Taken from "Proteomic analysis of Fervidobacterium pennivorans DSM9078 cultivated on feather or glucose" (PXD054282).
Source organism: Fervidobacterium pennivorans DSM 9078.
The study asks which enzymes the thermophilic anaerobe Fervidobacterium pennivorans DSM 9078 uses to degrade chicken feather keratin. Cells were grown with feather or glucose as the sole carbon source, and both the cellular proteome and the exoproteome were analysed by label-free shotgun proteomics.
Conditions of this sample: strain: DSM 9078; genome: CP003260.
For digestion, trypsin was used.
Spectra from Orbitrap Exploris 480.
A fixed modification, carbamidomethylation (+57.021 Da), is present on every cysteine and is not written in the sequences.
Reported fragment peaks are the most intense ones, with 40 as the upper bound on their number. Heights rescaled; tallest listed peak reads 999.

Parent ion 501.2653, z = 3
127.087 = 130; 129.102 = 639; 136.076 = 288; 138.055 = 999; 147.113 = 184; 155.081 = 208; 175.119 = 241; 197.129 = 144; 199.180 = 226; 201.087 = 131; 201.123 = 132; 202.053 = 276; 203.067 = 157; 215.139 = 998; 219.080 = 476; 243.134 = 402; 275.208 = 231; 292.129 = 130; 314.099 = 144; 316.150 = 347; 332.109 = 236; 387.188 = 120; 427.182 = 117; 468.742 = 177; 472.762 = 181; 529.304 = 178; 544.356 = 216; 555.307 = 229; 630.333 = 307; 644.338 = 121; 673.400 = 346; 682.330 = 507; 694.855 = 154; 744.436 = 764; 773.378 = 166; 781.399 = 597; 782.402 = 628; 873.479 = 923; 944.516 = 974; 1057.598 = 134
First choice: IESDLAEAEQLRK
Reliability: 0.99
Modifications: none
Elemental formula: C63H108N18O24
Calculated mass: 1500.7784 Da
Error: -2.9 ppm
Bonds covered: 9 of 12
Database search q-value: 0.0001
Taxon: Fervidobacterium pennivorans
Annotation:
a2	215.139
y8	944.516
y7	873.479
y6	744.436
y1-H2O	129.102
b2	243.134
int SDL	316.150
y5	673.400
y11++	630.333
int ESD	332.109
y4	544.356
y1	147.113
y8++	472.762
y9++	529.304
int SD	203.067
y12++	694.855
int ESD-H2O	314.099
y9	1057.598
int AE	201.087
int SDLA	387.188
b4-H2O	427.182